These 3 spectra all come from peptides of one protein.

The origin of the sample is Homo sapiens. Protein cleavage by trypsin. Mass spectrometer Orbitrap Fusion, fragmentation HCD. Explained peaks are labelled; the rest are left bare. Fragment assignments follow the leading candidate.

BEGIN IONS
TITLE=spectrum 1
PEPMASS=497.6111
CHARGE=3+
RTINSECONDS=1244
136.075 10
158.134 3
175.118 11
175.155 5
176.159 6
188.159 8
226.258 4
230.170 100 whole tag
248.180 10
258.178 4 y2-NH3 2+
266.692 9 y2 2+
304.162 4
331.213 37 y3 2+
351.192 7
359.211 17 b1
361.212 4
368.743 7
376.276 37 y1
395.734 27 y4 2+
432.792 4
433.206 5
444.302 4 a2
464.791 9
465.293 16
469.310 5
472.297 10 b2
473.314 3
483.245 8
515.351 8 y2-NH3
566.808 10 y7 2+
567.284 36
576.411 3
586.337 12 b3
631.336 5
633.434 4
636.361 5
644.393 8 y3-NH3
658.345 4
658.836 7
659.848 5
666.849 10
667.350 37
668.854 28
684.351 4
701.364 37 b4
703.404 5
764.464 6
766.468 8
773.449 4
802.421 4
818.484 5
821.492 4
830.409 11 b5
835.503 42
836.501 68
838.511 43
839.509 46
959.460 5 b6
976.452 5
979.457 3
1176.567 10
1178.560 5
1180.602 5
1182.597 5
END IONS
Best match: [+229.1629]-ELNDEERK[+229.1629]
Estimated probability: 99%

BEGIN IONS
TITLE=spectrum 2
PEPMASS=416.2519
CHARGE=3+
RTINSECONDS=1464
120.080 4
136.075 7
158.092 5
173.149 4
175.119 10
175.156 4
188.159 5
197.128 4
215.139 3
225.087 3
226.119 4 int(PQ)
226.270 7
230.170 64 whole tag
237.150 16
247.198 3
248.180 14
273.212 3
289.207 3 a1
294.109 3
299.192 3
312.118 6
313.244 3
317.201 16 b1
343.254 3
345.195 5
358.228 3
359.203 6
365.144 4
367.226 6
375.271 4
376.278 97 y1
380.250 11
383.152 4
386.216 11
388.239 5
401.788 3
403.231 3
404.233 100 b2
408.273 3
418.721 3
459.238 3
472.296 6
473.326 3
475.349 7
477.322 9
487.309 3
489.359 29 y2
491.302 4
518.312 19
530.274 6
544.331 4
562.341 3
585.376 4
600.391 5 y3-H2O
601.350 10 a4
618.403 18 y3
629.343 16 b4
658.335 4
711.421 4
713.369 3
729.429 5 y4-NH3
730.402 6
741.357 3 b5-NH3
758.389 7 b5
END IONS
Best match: [+229.1629]-SSPQEIK[+229.1629]
Estimated probability: 99%

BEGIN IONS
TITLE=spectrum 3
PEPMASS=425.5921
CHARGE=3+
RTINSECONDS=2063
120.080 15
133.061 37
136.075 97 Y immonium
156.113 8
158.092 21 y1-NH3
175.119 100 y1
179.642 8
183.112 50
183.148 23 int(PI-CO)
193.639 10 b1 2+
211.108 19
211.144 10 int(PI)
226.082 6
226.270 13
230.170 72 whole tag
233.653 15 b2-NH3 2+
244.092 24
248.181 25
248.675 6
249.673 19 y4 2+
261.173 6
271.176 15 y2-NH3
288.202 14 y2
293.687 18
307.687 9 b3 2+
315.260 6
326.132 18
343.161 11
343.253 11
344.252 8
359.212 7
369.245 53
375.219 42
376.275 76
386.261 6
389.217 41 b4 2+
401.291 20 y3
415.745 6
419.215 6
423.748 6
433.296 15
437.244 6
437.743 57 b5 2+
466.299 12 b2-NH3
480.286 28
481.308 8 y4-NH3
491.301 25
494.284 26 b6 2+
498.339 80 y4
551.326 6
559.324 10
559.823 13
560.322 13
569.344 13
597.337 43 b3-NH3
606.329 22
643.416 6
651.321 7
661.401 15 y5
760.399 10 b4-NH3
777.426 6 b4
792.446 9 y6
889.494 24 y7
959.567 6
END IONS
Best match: [+229.1629]-RPMYPILR
Estimated probability: 99%

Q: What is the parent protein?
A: Ubiquitin conjugation factor E4 A (UBE4A, Q14139).

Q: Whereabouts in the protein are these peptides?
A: SSPQEIK (358-364), ELNDEERK (469-476), RPMYPILR (746-753).

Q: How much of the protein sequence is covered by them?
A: 2% of the sequence (23 out of 1066 residues).